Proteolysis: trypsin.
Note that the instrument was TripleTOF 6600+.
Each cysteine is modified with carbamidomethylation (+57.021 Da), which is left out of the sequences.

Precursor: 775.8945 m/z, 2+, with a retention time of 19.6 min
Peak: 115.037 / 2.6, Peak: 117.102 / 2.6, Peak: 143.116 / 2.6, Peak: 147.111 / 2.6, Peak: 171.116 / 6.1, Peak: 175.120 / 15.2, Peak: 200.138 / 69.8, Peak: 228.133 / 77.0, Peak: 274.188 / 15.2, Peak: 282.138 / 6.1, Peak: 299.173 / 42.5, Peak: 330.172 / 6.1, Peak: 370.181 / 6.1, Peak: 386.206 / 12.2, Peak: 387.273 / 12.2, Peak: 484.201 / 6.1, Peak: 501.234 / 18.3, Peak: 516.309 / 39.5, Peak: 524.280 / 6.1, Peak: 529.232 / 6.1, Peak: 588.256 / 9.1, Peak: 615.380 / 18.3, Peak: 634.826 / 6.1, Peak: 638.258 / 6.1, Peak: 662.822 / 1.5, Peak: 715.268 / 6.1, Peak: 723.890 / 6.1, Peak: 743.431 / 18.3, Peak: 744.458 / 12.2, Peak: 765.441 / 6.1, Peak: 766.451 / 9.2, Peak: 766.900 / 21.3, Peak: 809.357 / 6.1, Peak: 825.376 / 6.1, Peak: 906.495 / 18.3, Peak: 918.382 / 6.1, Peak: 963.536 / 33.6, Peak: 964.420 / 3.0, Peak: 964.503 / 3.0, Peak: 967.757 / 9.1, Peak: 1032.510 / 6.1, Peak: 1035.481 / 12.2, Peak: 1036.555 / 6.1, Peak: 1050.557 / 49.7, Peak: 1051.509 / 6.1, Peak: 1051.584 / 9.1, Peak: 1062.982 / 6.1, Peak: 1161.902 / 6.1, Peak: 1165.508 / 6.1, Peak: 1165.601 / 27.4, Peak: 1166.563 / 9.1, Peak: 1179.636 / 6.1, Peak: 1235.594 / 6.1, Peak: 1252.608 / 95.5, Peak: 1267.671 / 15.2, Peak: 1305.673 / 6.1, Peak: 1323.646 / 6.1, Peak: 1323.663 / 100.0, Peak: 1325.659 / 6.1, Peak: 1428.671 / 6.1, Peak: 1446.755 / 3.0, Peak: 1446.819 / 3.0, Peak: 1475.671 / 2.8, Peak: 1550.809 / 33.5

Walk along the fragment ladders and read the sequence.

The precursor, m/z 775.8945 with charge state 2+, has neutral mass 1549.774 Da.

y series (read from the C-terminus; start 19.018, water plus a proton):
y1 175.120: +156.102 = R
y2 274.188: +99.068 = V
y3 387.273: +113.085 = L/I
y4 516.309: +129.036 = E
y5 615.380: +99.071 = V
y6 743.431: +128.051 = Q
y7 906.495: +163.064 = Y
y8 963.536: +57.041 = G
y9 1050.557: +87.021 = S
y10 1165.601: +115.044 = D
Spacing between the final y ion and MH+: 385.18 = a stretch that the mass alone does not identify

The b series goes from the N-terminus, and its starting value is a proton (1.007):
b2 228.133: +227.126 = maybe A + R, or L/I + N, or Q + V; order not shown
b3 299.173: +71.040 = A
b4 386.206: +87.033 = S
b5 501.234: +115.028 = D
b6 588.256: +87.022 = S
b ion 1035.481: +447.225 = a stretch that the mass alone does not identify

That gives [227.126 Da]ASDSGYQVELVR; these steps do not settle the rest. L is written for L/I.

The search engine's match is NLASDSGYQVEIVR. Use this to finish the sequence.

227.126: NL, 227.127 by calculation
Its calculated mass is 1549.774 Da, and the precursor gives 1549.774.

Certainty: high, 99%
Interpreted peaks: 175.120: y1 | 200.138: a2 | 228.133: b2 | 274.188: y2 | 299.173: b3 | 386.206: b4 | 387.273: y3 | 484.201: b5-NH3 | 501.234: b5 | 516.309: y4 | 588.256: b6 | 615.380: y5 | 743.431: y6 | 766.900: prec-H2O²⁺ | 906.495: y7 | 918.382: b9-H2O | 963.536: y8 | 1035.481: b10 | 1050.557: y9 | 1165.601: y10 | 1235.594: y11-NH3 | 1252.608: y11 | 1323.646: y12